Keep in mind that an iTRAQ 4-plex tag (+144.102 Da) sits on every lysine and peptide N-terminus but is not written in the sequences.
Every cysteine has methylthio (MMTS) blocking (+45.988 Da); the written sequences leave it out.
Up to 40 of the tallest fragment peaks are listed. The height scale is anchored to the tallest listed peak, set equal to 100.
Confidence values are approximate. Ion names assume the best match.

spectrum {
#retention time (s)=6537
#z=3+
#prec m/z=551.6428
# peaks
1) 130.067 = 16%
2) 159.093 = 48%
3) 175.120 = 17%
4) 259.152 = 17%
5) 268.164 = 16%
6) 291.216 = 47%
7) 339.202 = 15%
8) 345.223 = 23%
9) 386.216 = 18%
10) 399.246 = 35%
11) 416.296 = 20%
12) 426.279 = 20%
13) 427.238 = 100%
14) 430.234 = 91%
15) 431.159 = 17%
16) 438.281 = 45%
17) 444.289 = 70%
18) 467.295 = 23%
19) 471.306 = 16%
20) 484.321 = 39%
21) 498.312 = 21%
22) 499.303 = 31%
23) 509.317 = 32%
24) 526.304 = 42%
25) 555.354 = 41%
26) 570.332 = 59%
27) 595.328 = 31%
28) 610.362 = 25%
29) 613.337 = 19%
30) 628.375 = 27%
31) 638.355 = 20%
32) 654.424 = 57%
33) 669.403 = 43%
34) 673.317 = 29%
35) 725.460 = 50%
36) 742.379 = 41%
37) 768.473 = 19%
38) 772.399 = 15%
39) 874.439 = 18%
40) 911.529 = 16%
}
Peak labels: 159.093 -> immonium W, 175.120 -> y1, 259.152 -> b2, 268.164 -> internal-PAV, 339.202 -> internal-AVAP, 399.246 -> a4, 427.238 -> b4, 467.295 -> y4-NH3, 484.321 -> y4, 498.312 -> a5, 526.304 -> b5, 555.354 -> y5, 595.328 -> b6-H2O, 613.337 -> b6, 654.424 -> y6, 725.460 -> y7, 742.379 -> b7, 911.529 -> y8
Call: GGPAVSEWAVAPVIR
Chance of being right: 99%
Formula: C73[13C]3H121N20[15N]O20 | Monoisotopic mass: 1651.9168 Da | Mass error: -6.2 ppm | Matched intensity: 47% | Bonds covered: 10 of 14 | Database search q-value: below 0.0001 | From protein: Translation initiation factor IF-2 (infB, B7J4D4) | Residues: 279-293 | Organism: Acidithiobacillus ferrooxidans | Residues the ladder does not order: G1-G2, P3-A4, P12-I14

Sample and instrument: Sample: Acidithiobacillus ferrooxidans ATCC 53993. Recorded for this sample: strain: ATCC 53993; material: cells; itraq mix: control (114), adapted to 100 mM CdSO4 (115), 60 min shock in 75 mM CdSO4 (116). The digesting enzyme was trypsin. Instrument | TripleTOF 5600.